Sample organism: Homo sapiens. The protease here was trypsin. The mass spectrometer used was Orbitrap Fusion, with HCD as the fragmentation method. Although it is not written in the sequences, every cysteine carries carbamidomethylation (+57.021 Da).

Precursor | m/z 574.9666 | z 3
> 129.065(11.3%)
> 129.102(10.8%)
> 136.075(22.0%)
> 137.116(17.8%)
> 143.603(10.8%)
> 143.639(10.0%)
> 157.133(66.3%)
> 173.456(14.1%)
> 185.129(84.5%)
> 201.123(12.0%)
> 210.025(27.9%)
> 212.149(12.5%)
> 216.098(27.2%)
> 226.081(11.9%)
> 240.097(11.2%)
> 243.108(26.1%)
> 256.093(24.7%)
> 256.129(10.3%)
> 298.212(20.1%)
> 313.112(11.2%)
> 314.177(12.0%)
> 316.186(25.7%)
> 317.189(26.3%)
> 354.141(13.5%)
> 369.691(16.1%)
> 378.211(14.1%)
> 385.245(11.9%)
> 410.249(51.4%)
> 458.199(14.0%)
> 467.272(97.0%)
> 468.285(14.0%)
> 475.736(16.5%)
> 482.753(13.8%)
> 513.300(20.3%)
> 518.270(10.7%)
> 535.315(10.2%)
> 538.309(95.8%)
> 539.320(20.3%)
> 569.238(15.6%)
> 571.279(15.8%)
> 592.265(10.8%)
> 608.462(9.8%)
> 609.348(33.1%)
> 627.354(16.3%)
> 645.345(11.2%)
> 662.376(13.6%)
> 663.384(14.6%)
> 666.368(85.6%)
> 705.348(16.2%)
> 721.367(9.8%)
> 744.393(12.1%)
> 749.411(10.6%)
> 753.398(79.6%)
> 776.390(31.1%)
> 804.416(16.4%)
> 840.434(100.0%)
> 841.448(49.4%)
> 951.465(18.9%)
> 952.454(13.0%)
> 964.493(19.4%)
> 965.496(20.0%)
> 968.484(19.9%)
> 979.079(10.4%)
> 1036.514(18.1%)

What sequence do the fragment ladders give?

The precursor ion (m/z 574.9666, charge 3+) has a neutral mass of 1721.878 Da.

y series (read from the C-terminus; start 19.018, water plus a proton):
y? 212.149: +193.131 = a stretch of undetermined residues
y? 410.249: +198.100 = a mass that would fit P + T
y? 467.272: +57.023 = G
y? 538.309: +71.037 = A
y? 609.348: +71.039 = A
y? 666.368: +57.020 = G
y? 753.398: +87.030 = S
y? 840.434: +87.036 = S
y? 968.484: +128.050 = Q
From the end of the y ladder to the whole peptide (MH+): 754.40 = a stretch of undetermined residues

b ions: N-terminus first, starting mass one proton (1.007):
b2 185.129: +184.122 = a mass that would fit A + L/I
b3 298.212: +113.083 = L/I
b4 385.245: +87.033 = S
b5 513.300: +128.055 = Q
b6 627.354: +114.054 = N

Joining the ladders at b 627.354 and y 968.484: 128.05 = Q

From these steps alone: [gap 184.122]LSQNQQSSGAAG[gap 198.100][gap 193.131]. L stands for leucine or isoleucine, which have the same mass.

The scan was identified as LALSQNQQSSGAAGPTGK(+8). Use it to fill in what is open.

LA weighs 184.121, for the gap of 184.122.
PT weighs 198.100, for the gap of 198.100.
GK(+8) weighs 193.131, for the gap of 193.131.
The whole peptide comes to 1721.879 Da, against 1721.878 measured.

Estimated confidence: 0.99
Peak assignments:
ion	m/z
y2	212.149
y4	410.249
y5	467.272
y6	538.309
y7	609.348
y8	666.368
y9	753.398
y10	840.434
y11	968.484
b2	185.129
b3	298.212
b4	385.245
b5	513.300
b6	627.354
y1-H2O	137.116
y11-NH3	951.465
a2	157.133
int(GA)	129.065
int(LS)	201.123
int(SQ)	216.098
int(QN)	243.108
int(GPT)	256.129
int(SQNQ)	458.199